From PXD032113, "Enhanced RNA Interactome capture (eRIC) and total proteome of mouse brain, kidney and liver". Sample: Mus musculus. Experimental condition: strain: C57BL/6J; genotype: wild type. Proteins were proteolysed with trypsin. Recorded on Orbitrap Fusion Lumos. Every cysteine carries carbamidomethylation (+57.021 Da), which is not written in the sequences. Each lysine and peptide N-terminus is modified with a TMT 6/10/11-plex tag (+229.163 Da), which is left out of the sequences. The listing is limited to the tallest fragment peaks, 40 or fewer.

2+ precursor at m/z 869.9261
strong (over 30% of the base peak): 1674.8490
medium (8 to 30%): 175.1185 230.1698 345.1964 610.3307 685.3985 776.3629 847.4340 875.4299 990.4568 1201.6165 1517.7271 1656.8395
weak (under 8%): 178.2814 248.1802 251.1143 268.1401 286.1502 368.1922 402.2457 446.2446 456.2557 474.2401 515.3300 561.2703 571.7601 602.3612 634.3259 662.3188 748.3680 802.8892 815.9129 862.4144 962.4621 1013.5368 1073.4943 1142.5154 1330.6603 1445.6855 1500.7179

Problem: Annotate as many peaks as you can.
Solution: y1 +R 175.12, y3 +VQ 402.25, y4 +L 515.33, y5 +S 602.36, b1 +D 345.20, b2 +E 474.24, b3 +S 561.27, b4 +T 662.32, b5 +N 776.36, b6 +V 875.43, b7 +D 990.46, y2-NH3 286.15, y6-CH4SO 685.40, y9-CH4SO 1013.54, y11-CH4SO 1201.62, y12-CH4SO 1330.66, b8-CH4SO 1073.49, a2 446.24, a4 634.33, a5 748.37, a6 847.43, a7 962.46, tag ion 230.17

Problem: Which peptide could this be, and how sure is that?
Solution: DESTNVDM[Oxidation]SLVQR
Estimated confidence: near certain, 99%

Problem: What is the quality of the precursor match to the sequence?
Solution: Taking 869.9276 as the calculated m/z, the error equals -1.7 ppm.

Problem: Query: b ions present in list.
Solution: b1, b2, b3, b4, b5, b6 and b7.

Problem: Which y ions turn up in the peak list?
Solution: y1, y3, y4 and y5.